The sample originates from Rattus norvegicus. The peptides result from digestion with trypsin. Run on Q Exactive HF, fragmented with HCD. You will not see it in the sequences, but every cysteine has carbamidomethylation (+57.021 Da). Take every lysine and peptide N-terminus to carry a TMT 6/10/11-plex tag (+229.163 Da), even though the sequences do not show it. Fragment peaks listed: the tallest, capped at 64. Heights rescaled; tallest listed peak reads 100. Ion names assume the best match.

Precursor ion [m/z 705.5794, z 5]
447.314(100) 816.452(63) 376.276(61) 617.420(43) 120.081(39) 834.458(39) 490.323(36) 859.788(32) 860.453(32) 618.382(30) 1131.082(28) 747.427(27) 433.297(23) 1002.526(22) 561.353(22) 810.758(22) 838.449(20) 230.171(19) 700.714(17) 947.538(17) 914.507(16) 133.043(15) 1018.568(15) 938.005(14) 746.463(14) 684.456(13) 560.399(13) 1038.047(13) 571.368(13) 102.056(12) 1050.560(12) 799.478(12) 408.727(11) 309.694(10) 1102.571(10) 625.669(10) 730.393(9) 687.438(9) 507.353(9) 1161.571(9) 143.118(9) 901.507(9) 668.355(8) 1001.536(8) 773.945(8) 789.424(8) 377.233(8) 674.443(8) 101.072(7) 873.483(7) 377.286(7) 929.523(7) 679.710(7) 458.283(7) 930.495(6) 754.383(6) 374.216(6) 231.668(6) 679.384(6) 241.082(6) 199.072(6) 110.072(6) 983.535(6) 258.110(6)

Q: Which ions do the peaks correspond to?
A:
101.072  Imm-Q
102.056  Imm-E
110.072  Imm-H
120.081  Imm-F
133.043  Imm-C(cam)
230.171  tag ion
258.110  internal QE
376.276  y1+
377.233  b1+
433.297  y2+
490.323  b2+
561.353  y3+
618.382  b3+
668.355  y13+++
674.443  y4+
687.438  y8++
700.714  y14+++
730.393  b4-NH3+
747.427  b4+
810.758  y17+++
816.452  b5-H2O+
834.458  b5+
859.788  y18+++
929.523  b6-H2O+
947.538  b6+
1018.568  y14-CH4SO++
1050.560  y14++

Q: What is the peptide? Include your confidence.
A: FIQESIFGLCPHM(+15.99)TEDNKDLIQGK
Match confidence: 99%
Other contenders: none found
Probably mixed in: IDLLDDSCIKNEEAEGLAK, 4+, precursor 705.89. Ions: y2+ 447.314, b2+ 458.283, y3+ 560.399, b3+ 571.368, y4+ 617.420, y5+ 746.463, b5+ 799.478, b6+ 914.507, b7+ 1001.536, b8+ 1161.571